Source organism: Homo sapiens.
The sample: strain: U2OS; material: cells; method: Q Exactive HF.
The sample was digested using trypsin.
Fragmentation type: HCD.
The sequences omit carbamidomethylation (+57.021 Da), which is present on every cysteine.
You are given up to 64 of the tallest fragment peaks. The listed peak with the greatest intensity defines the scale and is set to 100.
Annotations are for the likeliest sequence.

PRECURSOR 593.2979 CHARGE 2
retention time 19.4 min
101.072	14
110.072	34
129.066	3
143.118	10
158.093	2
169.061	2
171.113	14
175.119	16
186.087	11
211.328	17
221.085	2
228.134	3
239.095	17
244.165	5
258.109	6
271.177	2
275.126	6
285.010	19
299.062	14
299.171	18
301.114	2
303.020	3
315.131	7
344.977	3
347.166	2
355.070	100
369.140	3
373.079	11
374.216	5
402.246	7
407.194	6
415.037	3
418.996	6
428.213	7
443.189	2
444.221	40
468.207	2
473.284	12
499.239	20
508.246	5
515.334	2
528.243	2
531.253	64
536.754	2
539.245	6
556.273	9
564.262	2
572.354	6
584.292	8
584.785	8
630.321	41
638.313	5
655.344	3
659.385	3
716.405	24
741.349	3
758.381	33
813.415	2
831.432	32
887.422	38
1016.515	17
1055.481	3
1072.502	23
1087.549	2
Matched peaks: 175.119 [y1 +R], 347.166 [y3 +GD], 444.221 [y4 +P], 531.253 [y5 +S], 630.321 [y6 +V], 758.381 [y7 +Q], 887.422 [y8 +E], 508.246 [y9++ +Q], 1072.502 [y10 +G], 536.754 [y10++], 171.113 [b2 +IG], 299.171 [b3 +Q], 428.213 [b4 +E], 556.273 [b5 +Q], 655.344 [b6 +V], 158.093 [y1-NH3], 741.349 [y7-NH3], 499.239 [y9-H2O++], 1055.481 [y10-NH3], 528.243 [y10-NH3++], 539.245 [b5-NH3], 638.313 [b6-NH3], 143.118 [a2], 271.177 [a3], 584.292 [prec-H2O++], 584.785 [prec-NH3++], 186.087 [internal GQ], 228.134 [internal QV], 258.109 [internal QE], 315.131 [internal GQE], 443.189 [internal GQEQ], 101.072 [immonium Q]
Candidate: IGQEQVSPGDR [99%]
Calculated mass: 1184.5786 Da | Matched intensity: 53% | Protein: Zinc finger protein 264 (ZNF264, O43296) | Protein's organism: Homo sapiens